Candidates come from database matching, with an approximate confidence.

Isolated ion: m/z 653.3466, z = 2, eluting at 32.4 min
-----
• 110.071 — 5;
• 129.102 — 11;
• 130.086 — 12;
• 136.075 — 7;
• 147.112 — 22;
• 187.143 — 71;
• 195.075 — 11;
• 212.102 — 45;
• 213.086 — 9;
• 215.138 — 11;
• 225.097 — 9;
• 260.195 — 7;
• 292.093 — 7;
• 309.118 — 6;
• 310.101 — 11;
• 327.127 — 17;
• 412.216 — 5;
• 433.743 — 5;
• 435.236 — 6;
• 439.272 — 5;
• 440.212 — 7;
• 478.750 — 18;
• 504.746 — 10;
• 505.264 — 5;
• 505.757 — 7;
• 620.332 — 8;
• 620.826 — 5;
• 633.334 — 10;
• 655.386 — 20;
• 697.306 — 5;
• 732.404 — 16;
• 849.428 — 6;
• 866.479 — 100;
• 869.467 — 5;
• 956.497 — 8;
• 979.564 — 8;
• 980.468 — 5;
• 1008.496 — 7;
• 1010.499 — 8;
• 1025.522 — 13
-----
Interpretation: NPDIPNPALAQR (0.90)
Elemental formula: C56H92N18O18
Monoisotopic mass: 1304.6837 Da
Precursor mass error: -3.9 ppm
Intensity explained: 44%
Cleavages seen: 4 of 11
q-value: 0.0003
Protein match: SWI/SNF-related matrix-associated actin-dependent regulator of chromatin subfamily A member 1 (SMARCA1, P28370)
Organism: Homo sapiens
Stretches of unproven order: N1-P2, P5-N6, P7-R12
Annotated peaks: b2-NH3+ at 195.075 | b2+ at 212.102 | internal-PD at 213.086 | b3-H2O+ at 309.118 | b3-NH3+ at 310.101 | b3+ at 327.127 | a4+ at 412.216 | y8++ at 433.743 | b4+ at 440.212 | y6+ at 655.386 | y8+ at 866.479 | y9+ at 979.564

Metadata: Sampled organism(s): Homo sapiens. enzyme=trypsin. Spectra were acquired by HCD fragmentation; the instrument was Orbitrap Exploris 480.